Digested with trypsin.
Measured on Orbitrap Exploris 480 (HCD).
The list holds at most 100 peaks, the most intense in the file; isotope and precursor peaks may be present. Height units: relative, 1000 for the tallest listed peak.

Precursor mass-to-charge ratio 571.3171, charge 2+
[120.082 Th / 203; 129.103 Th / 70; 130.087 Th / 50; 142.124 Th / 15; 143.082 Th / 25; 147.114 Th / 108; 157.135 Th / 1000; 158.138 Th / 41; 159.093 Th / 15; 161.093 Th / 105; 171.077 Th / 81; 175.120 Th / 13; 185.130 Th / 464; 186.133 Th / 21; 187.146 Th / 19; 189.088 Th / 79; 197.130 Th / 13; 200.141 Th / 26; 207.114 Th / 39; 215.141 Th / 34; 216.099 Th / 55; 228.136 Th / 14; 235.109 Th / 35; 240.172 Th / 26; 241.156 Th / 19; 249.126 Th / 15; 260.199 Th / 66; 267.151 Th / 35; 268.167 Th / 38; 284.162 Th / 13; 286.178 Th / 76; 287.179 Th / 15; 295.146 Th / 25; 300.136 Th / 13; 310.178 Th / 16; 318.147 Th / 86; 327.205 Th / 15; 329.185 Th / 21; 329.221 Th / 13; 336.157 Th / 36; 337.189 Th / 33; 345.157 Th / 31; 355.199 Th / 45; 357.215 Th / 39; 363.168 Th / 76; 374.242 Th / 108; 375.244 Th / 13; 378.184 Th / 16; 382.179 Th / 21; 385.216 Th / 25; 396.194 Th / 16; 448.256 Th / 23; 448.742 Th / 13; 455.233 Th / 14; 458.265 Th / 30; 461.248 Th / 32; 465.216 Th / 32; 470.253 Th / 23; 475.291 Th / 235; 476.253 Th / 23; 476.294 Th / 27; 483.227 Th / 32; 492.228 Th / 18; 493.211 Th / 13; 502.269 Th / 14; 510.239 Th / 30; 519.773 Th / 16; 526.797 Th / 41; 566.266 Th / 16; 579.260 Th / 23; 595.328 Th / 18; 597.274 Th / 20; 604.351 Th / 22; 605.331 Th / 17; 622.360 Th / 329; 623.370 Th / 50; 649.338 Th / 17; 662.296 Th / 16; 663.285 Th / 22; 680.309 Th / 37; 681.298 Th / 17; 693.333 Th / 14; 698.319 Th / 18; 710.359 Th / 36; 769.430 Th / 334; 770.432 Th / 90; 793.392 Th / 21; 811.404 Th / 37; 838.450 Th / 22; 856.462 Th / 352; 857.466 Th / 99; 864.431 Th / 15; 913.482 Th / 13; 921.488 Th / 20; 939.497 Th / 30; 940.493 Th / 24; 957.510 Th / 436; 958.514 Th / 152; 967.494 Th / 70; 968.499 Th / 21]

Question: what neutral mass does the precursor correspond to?
The m/z less the proton mass (1.00728), all multiplied by 2, is 1140.620 Da.

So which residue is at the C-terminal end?
Lysine, K.

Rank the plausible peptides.
ALTSFFTNIK
Conf.: 99%
Could also be: none in contention

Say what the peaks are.
157.135,a2
185.130,b2
957.510,y8
856.462,y7
769.430,y6
622.360,y5
475.291,y4
120.082,Imm-F
958.514,y8 isotope
147.114,y1
374.242,y3
161.093,internal-TS-CO
857.466,y7 isotope
770.432,y6 isotope
318.147,internal-TSF-H2O
171.077,internal-TS-H2O
189.088,internal-TS
286.178,b3
363.168,internal-FTN
129.103,y1-H2O
260.199,y2
216.099,internal-TN
130.087,y1-NH3
355.199,b4-H2O
526.797,y9-H2O^2+
158.138,a2 isotope
207.114,internal-SF-CO
357.215,y3-NH3
268.167,b3-H2O
336.157,internal-TSF
267.151,internal-FF-CO
235.109,internal-SF
215.141,internal-LT
483.227,internal-TSFF
345.157,internal-FTN-H2O
939.497,y8-H2O
458.265,y4-NH3
510.239,internal-FFTN
476.294,y4 isotope
200.141,internal-NI-CO
295.146,internal-FF
385.216,y6^2+
940.493,y8-H2O isotope
470.253,y8-H2O^2+
476.253,internal-FTNI
604.351,y5-H2O
838.450,y7-H2O
186.133,b2 isotope
382.179,internal-SFF
329.185,internal-TNI
187.146,internal-LT-CO
649.338,b6-H2O
605.331,y5-NH3
378.184,internal-FFT-H2O
396.194,internal-FFT
249.126,internal-FT
864.431,b8-H2O
287.179,b3 isotope
502.269,b5-H2O
228.136,internal-NI
197.130,internal-LT-H2O
375.244,y3 isotope

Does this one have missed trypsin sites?
Count: 0.

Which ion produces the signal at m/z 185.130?
The peak at m/z 185.130 comes from b2, that is, the first 2 residues (AL), charge 1+.

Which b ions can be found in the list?
b2 and b3.

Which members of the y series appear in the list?
y1, y2, y3, y4, y5, y6, y7 and y8.